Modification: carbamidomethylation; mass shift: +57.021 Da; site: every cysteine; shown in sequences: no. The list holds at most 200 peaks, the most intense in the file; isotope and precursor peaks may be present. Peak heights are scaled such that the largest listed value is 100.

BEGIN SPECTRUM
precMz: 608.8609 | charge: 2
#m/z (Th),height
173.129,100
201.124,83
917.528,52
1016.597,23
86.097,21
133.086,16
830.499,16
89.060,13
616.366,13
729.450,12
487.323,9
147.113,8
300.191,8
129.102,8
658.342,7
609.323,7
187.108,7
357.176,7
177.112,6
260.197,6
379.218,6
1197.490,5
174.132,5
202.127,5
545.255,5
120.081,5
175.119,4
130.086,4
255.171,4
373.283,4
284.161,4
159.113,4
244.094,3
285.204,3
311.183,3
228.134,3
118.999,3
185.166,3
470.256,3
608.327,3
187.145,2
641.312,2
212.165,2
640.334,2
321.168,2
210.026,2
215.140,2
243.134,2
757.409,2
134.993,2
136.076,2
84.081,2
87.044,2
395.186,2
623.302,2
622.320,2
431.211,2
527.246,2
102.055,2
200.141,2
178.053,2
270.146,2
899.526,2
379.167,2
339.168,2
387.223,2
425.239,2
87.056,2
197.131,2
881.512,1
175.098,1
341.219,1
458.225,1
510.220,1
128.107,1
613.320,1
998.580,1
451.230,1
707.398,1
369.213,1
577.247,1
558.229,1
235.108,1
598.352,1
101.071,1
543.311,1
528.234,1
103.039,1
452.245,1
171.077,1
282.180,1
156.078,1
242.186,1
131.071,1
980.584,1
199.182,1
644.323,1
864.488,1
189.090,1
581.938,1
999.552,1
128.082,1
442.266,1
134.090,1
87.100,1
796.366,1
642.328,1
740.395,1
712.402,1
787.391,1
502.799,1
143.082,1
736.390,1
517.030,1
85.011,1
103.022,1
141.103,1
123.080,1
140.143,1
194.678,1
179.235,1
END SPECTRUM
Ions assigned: 84.081 is immonium K-NH3 | 86.097 is immonium L/I | 87.056 is immonium N | 87.100 is immonium L/I 13C | 102.055 is immonium E | 129.102 is y1-H2O | 130.086 is y1-NH3 | 147.113 is y1 | 159.113 is internal-VS-CO | 173.129 is a2 | 174.132 is a2 13C | 187.108 is internal-VS | 187.145 is internal-TL-CO | 200.141 is internal-NI-CO | 201.124 is b2 | 202.127 is b2 13C | 215.140 is internal-TL | 228.134 is internal-NI | 242.186 is y2-H2O | 243.134 is internal-LE | 244.094 is internal-EN | 260.197 is y2 | 282.180 is b3-H2O | 300.191 is b3 | 339.168 is internal-LEN-H2O | 341.219 is internal-NIL | 357.176 is internal-LEN | 369.213 is b4-H2O | 373.283 is y3 | 387.223 is b4 | 431.211 is internal-STLE | 458.225 is internal-TLEN | 470.256 is b5-H2O | 487.323 is y4 | 598.352 is y5-H2O | 616.366 is y5 | 729.450 is y6 | 830.499 is y7 | 899.526 is y8-H2O | 917.528 is y8 | 998.580 is y9-H2O | 1016.597 is y9
Potential peptides:
  SLVSTLENILK - 99%
Mods: none; Calculated monoisotopic mass: 1215.7075 Da; Explained intensity: 71%; Bonds covered: 9 of 10; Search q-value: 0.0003; Organism: Saccharomyces cerevisiae; Observed mass: 1215.707 Da; Residues whose order the peaks leave open: S1-L2

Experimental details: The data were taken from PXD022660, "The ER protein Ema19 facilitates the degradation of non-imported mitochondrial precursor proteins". Species in the dataset: Chlamydomonas reinhardtii and Saccharomyces cerevisiae. Yeast grown in full glucose medium, glass-bead lysis, GFP-Trap pull-down, on-bead trypsin digest, C18 stage tips; 30 cm C18 column, 90 min gradient, Q Exactive HF, data-dependent top15 HCD. Experimental condition: material: cell lysate; medium: full medium with 2% glucose; extract: GFP-Trap co-immunoprecipitation, on-bead tryptic digest. Enzymatic digestion was performed using trypsin. The data come from Q Exactive HF. Where isotope peaks gave a fragment's charge, it was converted to its singly charged m/z.